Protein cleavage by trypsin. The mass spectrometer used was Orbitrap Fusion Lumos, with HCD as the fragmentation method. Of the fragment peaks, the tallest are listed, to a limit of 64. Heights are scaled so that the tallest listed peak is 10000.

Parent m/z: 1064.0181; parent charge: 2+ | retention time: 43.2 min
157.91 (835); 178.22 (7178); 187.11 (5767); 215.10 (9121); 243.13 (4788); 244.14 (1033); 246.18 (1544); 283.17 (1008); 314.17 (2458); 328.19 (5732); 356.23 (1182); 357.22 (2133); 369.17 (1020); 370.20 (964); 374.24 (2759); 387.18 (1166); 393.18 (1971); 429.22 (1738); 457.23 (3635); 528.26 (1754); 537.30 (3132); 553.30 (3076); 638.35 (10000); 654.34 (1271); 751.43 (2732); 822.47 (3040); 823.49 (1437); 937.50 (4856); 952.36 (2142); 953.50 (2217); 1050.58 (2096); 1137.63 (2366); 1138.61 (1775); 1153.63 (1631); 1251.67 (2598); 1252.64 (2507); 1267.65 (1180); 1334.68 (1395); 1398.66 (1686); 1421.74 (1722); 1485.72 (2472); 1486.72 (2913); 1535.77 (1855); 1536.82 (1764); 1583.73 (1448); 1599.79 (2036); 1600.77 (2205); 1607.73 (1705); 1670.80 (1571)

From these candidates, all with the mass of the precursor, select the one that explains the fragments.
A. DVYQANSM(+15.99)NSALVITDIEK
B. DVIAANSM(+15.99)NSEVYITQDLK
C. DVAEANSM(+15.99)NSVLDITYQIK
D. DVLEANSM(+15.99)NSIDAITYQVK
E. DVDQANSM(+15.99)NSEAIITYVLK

Candidate D, DVLEANSM(+15.99)NSIDAITYQVK.

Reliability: confident, 99%
Matched peaks: [(187.11, "a2"), (215.10, "b2"), (243.13, "internal LE"), (244.14, "internal LE+i"), (246.18, "y2"), (314.17, "internal LEA"), (328.19, "b3"), (356.23, "y3-18"), (357.22, "y3-17"), (374.24, "y3"), (393.18, "internal TYQ"), (457.23, "b4"), (528.26, "b5"), (537.30, "y4"), (638.35, "y5"), (751.43, "y6"), (822.47, "y7"), (937.50, "y8"), (1050.58, "y9"), (1137.63, "y10"), (1251.67, "y11"), (1485.72, "y13"), (1486.72, "y13+i"), (1535.77, "y14-64"), (1599.79, "y14"), (1670.80, "y15")]